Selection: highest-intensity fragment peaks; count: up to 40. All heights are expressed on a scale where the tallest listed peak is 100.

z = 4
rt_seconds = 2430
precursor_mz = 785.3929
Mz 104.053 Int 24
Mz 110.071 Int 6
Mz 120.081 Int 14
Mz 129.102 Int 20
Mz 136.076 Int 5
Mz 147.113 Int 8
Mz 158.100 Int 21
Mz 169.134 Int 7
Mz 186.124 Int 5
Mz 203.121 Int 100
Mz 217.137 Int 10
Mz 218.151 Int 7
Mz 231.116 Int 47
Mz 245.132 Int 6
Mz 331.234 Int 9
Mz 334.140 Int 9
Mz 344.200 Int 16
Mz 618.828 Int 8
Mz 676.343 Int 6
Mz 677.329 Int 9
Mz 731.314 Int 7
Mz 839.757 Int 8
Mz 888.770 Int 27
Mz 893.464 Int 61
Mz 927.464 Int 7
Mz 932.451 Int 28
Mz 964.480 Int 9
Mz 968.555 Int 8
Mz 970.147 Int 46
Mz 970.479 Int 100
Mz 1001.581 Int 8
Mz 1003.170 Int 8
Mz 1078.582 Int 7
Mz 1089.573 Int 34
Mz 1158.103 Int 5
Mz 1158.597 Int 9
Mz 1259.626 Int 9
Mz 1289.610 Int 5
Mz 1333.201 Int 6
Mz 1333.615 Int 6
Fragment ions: 147.113 y1 +K, 218.151 y2 +A, 331.234 y3 +I, 1089.573 y18++, 1158.103 y19++ +H, 839.757 y21+++ +SD, 888.770 y22+++ +F, 932.451 y23+++ +M, 970.147 y24+++ +L, 1003.170 y25+++ +V, 231.116 b2 +MV, 344.200 b3 +L, 129.102 y1-H2O, 203.121 a2, 217.137 internal-LM-CO, 245.132 internal-LM, 104.053 Imm-M, 110.071 Imm-H, 120.081 Imm-F, 970.479 y24+++ isotope, 1158.597 y19++ isotope
Proposed peptide: MVLMFSDHPDIFEFINTKNRQEDIAK
How sure: 0.90
Alternatives: none
Modified residues: none; Calculated monoisotopic mass: 3137.5314 Da; Mass error: +3.5 ppm; Matched intensity: 72%; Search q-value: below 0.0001; Residues the ladder does not order: S6-D7, P9-D23

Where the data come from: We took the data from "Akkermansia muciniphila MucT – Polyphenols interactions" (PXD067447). Taxonomy: Akkermansia muciniphila ATCC BAA-835. The sample was digested using trypsin. Instrument = Orbitrap Exploris 480; fragmentation = HCD.